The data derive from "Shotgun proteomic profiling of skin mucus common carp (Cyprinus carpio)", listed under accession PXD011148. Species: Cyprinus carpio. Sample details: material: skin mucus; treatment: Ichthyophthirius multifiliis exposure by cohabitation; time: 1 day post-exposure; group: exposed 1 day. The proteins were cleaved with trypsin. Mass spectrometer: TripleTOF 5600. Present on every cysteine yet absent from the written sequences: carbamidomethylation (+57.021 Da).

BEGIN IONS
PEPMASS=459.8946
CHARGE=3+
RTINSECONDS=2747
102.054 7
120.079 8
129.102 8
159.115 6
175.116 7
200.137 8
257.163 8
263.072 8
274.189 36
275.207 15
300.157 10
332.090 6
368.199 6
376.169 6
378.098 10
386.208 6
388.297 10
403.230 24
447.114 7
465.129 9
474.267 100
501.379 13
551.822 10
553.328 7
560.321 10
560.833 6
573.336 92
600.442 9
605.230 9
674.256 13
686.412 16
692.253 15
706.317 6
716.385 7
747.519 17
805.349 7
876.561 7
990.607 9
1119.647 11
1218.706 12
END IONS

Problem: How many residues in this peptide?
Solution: 12 residues.

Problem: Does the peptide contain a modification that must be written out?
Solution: Yes. Modification list: oxidation on M4.

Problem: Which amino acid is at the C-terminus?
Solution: That is arginine (R).

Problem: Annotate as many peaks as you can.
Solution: 102.054 -> immonium E, 175.116 -> y1, 200.137 -> a2, 257.163 -> y2-NH3, 263.072 -> int. DM[Oxidation], 274.189 -> y2, 300.157 -> int. VAE, 378.098 -> int. DM[Oxidation]D, 386.208 -> y3-NH3, 403.230 -> y3, 465.129 -> int. DM[Oxidation]DS, 474.267 -> y4, 573.336 -> y5, 605.230 -> b5, 674.256 -> b6-H2O, 686.412 -> y6, 692.253 -> b6, 805.349 -> b7

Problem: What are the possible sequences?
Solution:
1) NLDM[Oxidation]DSIVAEVR, probability 0.99

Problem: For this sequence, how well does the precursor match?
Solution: The calculated m/z is 459.8941, so the error is +1.0 ppm.

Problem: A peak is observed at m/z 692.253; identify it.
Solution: You are looking at b6 at m/z 692.253, which corresponds to the first 6 residues (NLDMDS), charge 1+.